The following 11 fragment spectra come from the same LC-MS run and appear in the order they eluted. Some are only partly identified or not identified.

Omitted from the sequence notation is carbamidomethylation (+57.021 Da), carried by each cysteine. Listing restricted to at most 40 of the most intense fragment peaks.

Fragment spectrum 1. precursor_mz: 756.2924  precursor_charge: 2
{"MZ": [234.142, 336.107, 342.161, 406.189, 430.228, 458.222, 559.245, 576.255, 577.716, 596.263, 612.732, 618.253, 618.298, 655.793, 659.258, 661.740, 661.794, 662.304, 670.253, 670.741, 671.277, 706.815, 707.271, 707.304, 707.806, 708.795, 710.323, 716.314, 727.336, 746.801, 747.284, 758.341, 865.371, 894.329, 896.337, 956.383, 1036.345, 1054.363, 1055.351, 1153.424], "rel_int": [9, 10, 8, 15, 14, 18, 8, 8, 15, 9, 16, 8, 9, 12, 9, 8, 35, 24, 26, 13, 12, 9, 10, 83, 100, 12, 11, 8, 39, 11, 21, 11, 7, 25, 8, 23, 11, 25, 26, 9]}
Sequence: TADAVCS(+79.97)PSHGDSK
Conf.: 98%
Ion assignments: 234.14: y2 | 406.19: y4 | 430.23: a5 | 458.22: b5 | 612.73: y11(2+) | 618.25: b6 | 661.74: y12-17(2+) | 670.25: y12(2+) | 707.30: precursor-98(2+) | 707.81: precursor-98(2+) M+1 | 710.32: y7-17 | 727.34: y7 | 747.28: precursor-18(2+) | 894.33: y8 | 956.38: y9-98 | 1036.35: y9-18 | 1054.36: y9 | 1153.42: y10

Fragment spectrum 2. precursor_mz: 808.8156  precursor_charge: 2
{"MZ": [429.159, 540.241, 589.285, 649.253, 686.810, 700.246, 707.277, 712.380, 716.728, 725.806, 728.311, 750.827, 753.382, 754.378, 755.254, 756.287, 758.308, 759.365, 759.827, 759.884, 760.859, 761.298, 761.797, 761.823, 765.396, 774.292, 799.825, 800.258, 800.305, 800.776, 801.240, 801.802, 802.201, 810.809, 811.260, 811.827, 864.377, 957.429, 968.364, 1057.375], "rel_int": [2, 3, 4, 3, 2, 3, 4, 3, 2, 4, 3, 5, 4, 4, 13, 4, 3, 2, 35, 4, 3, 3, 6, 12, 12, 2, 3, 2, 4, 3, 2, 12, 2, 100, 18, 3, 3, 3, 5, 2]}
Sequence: AKCDSSPDS(+79.97)AEDVR
Conf.: 70%
Ion assignments: 589.29: y5 | 649.25: b6 | 700.25: y12-18(2+) | 728.31: b7-18 | 756.29: y6 | 759.83: precursor-98(2+) | 799.83: precursor-18(2+) | 800.31: precursor-17(2+) | 957.43: y9-98 | 968.36: y8

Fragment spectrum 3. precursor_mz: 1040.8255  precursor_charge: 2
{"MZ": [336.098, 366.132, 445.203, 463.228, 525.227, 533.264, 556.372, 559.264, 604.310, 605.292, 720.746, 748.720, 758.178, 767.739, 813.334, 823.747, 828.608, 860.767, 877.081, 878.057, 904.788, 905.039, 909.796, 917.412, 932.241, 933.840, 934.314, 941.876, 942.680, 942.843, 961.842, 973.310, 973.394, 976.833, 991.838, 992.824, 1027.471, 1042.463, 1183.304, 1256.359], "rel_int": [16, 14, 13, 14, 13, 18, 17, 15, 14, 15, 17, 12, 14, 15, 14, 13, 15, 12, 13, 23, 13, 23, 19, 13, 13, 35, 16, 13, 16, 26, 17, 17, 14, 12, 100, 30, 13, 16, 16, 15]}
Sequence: SSAQADS(+79.97)GS(+79.97)S(+79.97)DDEAASEAR
Conf.: 20%
Alternatives: S(+79.97)SAQADS(+79.97)GSS(+79.97)DDEAASEAR (5%)
These differ only in where the modification sits.
Ion assignments, taking the likeliest candidate: 445.20: b5 | 533.26: y5 | 604.31: y6 | 904.79: y17-98(2+) | 991.84: precursor-98(2+)

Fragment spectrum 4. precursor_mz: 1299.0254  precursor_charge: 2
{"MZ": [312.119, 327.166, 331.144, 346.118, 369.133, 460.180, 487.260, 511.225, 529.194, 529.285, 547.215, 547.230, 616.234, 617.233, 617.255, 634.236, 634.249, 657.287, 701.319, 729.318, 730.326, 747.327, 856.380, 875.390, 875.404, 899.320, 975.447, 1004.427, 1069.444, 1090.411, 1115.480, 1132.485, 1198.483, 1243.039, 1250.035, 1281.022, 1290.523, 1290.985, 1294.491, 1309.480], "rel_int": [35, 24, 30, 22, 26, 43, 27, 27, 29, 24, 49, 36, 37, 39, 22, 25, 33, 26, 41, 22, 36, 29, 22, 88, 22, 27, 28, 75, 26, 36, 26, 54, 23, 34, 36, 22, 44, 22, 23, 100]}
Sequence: MAQESSIQEQGVTSNTSDSESS(+79.97)SK
Conf.: 20%
Alternatives: MAQESSIQEQGVTSNTSDSES(+79.97)SSK (20%); MAQESSIQEQGVTSNTSDS(+79.97)ESSSK (20%); MAQESSIQEQGVTSNTSDSESSS(+79.97)K (20%)
These differ only in where the modification sits.
Ion assignments, taking the likeliest candidate: 331.14: b3 | 460.18: b4 | 547.22: b5 | 616.23: b6-18 | 617.23: b6-17 | 634.25: b6 | 729.32: b7-18 | 747.33: b7 | 875.39: b8 | 1004.43: b9 | 1069.44: y20(2+) | 1115.48: b10-17 | 1132.49: b10 | 1250.04: precursor-98(2+) | 1290.52: precursor-17(2+) | 1309.48: y12

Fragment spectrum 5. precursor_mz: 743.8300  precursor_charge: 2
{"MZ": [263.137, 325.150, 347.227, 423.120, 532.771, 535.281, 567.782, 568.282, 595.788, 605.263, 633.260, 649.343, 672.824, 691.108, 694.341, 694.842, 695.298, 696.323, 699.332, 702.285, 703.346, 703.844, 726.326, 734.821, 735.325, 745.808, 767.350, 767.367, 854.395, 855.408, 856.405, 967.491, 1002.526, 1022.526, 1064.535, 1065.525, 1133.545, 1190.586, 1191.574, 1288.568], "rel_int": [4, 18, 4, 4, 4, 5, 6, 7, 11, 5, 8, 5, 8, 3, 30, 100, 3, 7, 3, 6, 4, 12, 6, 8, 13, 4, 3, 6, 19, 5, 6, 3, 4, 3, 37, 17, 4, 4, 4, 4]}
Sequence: PTGS(+79.97)PLSAEFSGTR
Conf.: 99%
Ion assignments: 325.15: b4-98 | 423.12: b4 | 532.77: y10(2+) | 535.28: b6-98 | 595.79: y12-98(2+) | 605.26: a6 | 633.26: b6 | 694.84: precursor-98(2+) | 695.30: y13(2+) | 696.32: y6 | 702.29: b7-18 | 734.82: precursor-18(2+) | 735.33: precursor-17(2+) | 767.37: y7 | 854.40: y8 | 967.49: y9 | 1064.54: y10 | 1133.55: y11-98 | 1190.59: y12-98 | 1288.57: y12

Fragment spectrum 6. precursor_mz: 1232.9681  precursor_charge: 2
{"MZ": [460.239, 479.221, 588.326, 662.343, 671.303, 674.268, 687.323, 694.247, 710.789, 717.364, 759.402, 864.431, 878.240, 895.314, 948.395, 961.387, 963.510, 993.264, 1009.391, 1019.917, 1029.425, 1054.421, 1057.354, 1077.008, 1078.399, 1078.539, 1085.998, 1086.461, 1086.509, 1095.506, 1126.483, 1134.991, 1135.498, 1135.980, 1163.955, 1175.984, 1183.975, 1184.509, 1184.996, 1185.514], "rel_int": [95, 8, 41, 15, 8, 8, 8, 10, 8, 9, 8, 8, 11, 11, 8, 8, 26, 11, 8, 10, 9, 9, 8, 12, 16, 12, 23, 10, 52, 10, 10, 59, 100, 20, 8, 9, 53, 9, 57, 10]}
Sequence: VIS(+79.97)DSES(+79.97)DIGGS(+79.97)DVEFKPDTK
Conf.: 40%
Alternatives: VIS(+79.97)DS(+79.97)ESDIGGS(+79.97)DVEFKPDTK (25%); VISDS(+79.97)ES(+79.97)DIGGS(+79.97)DVEFKPDTK (15%)
These differ only in where the modification sits.
Ion assignments, taking the likeliest candidate: 460.24: y4 | 588.33: y5 | 864.43: y7 | 895.31: b8-98 | 963.51: y8 | 1078.54: y9 | 1183.98: precursor-98(2+)

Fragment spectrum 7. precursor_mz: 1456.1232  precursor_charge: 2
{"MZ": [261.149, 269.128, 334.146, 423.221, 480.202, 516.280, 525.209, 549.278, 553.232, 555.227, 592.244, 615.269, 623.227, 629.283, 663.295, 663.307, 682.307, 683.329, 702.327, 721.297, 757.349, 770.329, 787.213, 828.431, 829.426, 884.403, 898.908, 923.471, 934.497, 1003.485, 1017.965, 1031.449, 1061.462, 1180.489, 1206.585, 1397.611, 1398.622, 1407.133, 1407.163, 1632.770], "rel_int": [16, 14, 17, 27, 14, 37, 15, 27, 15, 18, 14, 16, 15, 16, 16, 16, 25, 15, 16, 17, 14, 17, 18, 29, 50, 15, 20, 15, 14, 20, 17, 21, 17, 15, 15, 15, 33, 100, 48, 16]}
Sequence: SFGTRPLSSGFS(+79.97)PEEAQQQDEEFEK with an M+1 precursor
Conf.: 30%
Alternatives: SFGTRPLS(+79.97)SGFSPEEAQQQDEEFEK with an M+1 precursor (10%); S(+79.97)FGTRPLSSGFSPEEAQQQDEEFEK with an M+1 precursor (10%)
These differ only in where the modification sits.
Ion assignments, taking the likeliest candidate: 423.22: y3 | 549.28: b5 | 663.30: y5-18 | 828.43: b8-18 | 829.43: b8-17 | 1180.49: y9 | 1206.59: b12-98 | 1632.77: b16-98

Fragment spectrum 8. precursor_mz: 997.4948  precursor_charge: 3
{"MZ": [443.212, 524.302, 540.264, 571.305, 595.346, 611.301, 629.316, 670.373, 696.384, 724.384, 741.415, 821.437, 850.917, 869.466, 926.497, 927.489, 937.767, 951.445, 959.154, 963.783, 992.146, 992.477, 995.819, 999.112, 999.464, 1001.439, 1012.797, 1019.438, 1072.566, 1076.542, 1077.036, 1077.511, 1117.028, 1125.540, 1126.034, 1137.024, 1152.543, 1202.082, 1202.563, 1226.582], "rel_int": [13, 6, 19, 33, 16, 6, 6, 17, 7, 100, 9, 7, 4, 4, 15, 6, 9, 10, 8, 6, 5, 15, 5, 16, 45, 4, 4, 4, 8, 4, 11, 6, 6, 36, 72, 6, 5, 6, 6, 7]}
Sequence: unassigned

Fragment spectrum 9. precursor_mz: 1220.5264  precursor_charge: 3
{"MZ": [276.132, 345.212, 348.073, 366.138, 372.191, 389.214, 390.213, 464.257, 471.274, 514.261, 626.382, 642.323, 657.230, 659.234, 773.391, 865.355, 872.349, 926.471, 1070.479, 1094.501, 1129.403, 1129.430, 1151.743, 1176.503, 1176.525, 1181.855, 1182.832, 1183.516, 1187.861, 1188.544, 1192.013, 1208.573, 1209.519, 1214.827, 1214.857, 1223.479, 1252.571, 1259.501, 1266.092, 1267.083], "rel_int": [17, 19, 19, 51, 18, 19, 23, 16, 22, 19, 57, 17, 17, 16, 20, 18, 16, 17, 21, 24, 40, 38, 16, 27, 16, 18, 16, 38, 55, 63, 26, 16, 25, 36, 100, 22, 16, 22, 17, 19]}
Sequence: QFIAAQNLGPASGHGTPASS(+79.97)PSSSSLPS(+79.97)PMS(+79.97)PTPR
Conf.: 20%
Alternatives: QFIAAQNLGPASGHGT(+79.97)PASSPSSSSLPS(+79.97)PMS(+79.97)PTPR (5%); QFIAAQNLGPASGHGTPASSPSSSS(+79.97)LPS(+79.97)PMS(+79.97)PTPR (5%); QFIAAQNLGPASGHGTPASSPSSS(+79.97)SLPS(+79.97)PMS(+79.97)PTPR (5%)
These differ only in where the modification sits.
Ion assignments, taking the likeliest candidate: 276.13: b2 | 372.19: b3-17 | 389.21: b3 | 514.26: b5-17 | 642.32: b6-17 | 773.39: b7 | 865.36: y7 | 926.47: b9-17 | 1070.48: b22-17(2+) | 1129.40: y9 | 1187.86: precursor-98(3+) | 1209.52: b25(2+) | 1214.83: precursor-17(3+)

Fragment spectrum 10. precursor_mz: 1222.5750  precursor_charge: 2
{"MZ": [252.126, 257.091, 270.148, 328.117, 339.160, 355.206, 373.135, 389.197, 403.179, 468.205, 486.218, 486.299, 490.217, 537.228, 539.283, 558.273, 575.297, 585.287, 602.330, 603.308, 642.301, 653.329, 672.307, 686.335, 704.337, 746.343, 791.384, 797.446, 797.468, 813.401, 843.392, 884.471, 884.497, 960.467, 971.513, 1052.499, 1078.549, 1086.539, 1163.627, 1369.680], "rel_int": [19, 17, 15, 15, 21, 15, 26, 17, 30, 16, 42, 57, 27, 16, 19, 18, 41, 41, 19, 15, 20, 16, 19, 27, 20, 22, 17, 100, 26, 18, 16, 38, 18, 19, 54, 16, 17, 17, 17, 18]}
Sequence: SSEVSLTSSVTS(+79.97)LDSSPVDLTPR
Conf.: 65%
Alternatives: SSEVSLTSSVT(+79.97)SLDSSPVDLTPR (25%)
These differ only in where the modification sits.
Ion assignments, taking the likeliest candidate: 355.21: y3-18 | 403.18: b4 | 486.30: y4 | 490.22: b5 | 575.30: a6 | 585.29: b6-18 | 603.31: b6 | 686.34: b7-18 | 704.34: b7 | 791.38: b8 | 797.45: y7 | 884.47: y8 | 971.51: y9 | 1086.54: y10 | 1369.68: y13-98

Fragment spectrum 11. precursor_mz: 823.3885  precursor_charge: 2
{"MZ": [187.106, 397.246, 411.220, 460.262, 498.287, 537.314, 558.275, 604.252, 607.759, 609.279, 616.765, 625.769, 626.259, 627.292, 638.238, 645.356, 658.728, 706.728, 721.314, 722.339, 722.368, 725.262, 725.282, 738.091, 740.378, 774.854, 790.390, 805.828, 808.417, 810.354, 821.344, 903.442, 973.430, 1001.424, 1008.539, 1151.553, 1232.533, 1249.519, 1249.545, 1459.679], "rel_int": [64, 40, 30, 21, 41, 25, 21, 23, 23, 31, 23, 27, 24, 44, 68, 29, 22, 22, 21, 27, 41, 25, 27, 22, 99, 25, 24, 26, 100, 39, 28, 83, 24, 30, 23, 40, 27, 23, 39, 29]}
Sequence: VES(+79.97)LESLYFTPIPA
Conf.: 65%
Alternatives: VESLES(+79.97)LYFTPIPA (35%)
These differ only in where the modification sits.
Ion assignments, taking the likeliest candidate: 187.11: y2 | 397.25: y4 | 411.22: b4-98 | 498.29: y5 | 627.29: b6-98 | 638.24: b5 | 645.36: y6 | 725.28: b6 | 740.38: b7-98 | 808.42: y7 | 903.44: b8-98 | 973.43: a8 | 1001.42: b8 | 1008.54: y9 | 1151.55: b10-98 | 1249.55: b10 | 1459.68: b12

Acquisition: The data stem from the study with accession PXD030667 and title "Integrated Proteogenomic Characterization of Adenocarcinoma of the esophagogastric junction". The sample originates from Homo sapiens. Proteogenomic study of adenocarcinoma of the esophagogastric junction (AEG), profiling the proteome and phosphoproteome of tumor tissues and paired normal adjacent tissues from 103 untreated patients. Tumor versus normal differences and proteomic subtypes of tumors were examined. Cleavage enzyme: trypsin. Mass spectrometer: autoflex.